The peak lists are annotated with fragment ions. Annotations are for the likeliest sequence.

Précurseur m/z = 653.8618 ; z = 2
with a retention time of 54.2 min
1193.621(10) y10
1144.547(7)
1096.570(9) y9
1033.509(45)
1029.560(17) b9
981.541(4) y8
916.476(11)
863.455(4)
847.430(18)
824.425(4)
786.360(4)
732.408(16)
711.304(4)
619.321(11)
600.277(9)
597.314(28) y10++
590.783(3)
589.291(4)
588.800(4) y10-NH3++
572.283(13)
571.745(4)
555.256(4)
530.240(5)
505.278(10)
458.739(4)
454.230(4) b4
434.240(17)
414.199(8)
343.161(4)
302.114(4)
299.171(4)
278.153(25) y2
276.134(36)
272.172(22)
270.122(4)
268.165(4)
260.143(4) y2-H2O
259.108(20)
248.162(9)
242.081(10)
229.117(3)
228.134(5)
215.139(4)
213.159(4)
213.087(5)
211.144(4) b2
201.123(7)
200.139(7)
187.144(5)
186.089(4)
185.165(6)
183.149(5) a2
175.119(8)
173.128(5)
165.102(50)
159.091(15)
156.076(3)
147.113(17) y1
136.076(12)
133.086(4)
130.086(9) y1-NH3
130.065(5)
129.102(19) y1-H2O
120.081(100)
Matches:
- IPDQLVILDMK with a sodium ion in place of a proton (+21.982 Da); the site is not settled, 0.90
Protein's organism: Homo sapiens

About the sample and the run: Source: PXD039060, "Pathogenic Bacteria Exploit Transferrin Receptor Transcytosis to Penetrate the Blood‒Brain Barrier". The sample material stems from Homo sapiens. Conditions of this sample: strain: HBMEC (human brain microvascular endothelial cells). The protease here was trypsin. Acquisition details: instrument Q Exactive HF, fragmentation HCD.